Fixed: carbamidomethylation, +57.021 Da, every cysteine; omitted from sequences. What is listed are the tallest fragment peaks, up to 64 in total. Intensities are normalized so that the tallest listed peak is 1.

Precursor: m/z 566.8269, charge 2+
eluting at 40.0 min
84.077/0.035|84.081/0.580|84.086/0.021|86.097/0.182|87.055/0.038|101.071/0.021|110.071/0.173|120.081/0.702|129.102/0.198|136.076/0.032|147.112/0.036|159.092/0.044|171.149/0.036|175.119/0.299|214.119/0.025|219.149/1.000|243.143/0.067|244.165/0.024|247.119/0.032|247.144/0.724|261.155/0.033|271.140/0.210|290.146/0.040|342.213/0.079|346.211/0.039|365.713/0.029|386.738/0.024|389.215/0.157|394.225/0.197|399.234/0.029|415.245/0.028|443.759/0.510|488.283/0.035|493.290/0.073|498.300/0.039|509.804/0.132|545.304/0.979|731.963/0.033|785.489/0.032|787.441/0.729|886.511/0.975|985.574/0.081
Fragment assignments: 175.119 [y1]; 290.146 [y2]; 389.215 [y3]; 488.283 [y4]; 545.304 [y5]; 787.441 [y6]; 394.225 [y6^2+]; 886.511 [y7]; 443.759 [y7^2+]; 985.574 [y8]; 493.290 [y8^2+]; 247.144 [b2]; 346.211 [b3]; 219.149 [a2]; 342.213 [int. VK(gg)]; 399.234 [int. VK(gg)G]; 498.300 [int. VVK(gg)G]; 120.081 [imm. F]
What it could be:
  FVVK(gg)GVVDR - almost certain, 99%
PTMs: a diglycine remnant of ubiquitin on K4
Molecular formula: C51H85N15O14
Mass error: -0.7 ppm
Cleavages seen: 8 of 8
Order taken from the database: none

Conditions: Source species: Mus musculus. Recorded for this sample: material: macrophages; treatment: vehicle (PBS); extract: K-ε-GG ubiquitin remnant peptide enrichment. Digest: trypsin. Instrument = Q Exactive; fragmentation = HCD.